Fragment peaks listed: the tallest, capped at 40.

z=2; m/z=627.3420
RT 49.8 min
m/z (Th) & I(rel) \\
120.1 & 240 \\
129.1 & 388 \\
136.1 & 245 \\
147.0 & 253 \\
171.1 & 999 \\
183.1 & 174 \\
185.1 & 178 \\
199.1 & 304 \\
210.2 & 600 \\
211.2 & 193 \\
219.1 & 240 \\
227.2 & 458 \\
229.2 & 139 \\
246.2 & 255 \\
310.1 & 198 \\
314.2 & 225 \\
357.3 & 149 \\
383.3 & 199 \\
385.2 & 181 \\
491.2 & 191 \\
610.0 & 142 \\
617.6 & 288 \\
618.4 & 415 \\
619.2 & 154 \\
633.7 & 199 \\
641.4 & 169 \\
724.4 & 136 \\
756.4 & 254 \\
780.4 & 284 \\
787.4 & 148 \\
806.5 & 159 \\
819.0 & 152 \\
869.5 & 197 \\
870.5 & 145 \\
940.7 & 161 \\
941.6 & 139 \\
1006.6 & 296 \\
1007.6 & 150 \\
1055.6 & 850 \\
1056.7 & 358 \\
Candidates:
1. VVDAIDFALYK: 99%
Modified residues: none; Elemental formula: C60H92N12O17; Monoisotopic mass: 1252.6703 Da; Precursor mass error: -0.7 ppm; Matched intensity: 53%; Bond coverage: 7 of 10; Protein match: cellulase (Ccel_0649, B8I7A6); Residues: 474-484; Taxon: Ruminiclostridium cellulolyticum; Neutral mass: 1252.669 Da
Interpreted peaks: 120.1 = imm F, 129.1 = y1-H2O, 136.1 = imm Y, 147.0 = y1, 171.1 = a2, 199.1 = b2, 310.1 = y2, 314.2 = b3, 357.3 = a4, 385.2 = b4, 618.4 = precursor-H2O++, 641.4 = y5, 756.4 = y6, 869.5 = y7, 940.7 = y8, 1055.6 = y9, 1056.7 = y9 M+1

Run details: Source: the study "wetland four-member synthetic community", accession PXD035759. Sample details: organism: Ruminiclostridium cellulolyticum + Desulfovibrio vulgaris + Methanospirillum hungatei + Methanosaeta concilii; strain: H10 + Hildenborough + JF-1 + GP6; material: cells (quad-culture cell pellet); medium: modified VM medium with 10 g/L cellulose. The protein sample was treated with trypsin for digestion. MS/MS on LTQ Orbitrap Elite, fragmentation by HCD. Fragments were measured at unit resolution, so match them within 0.5 m/z.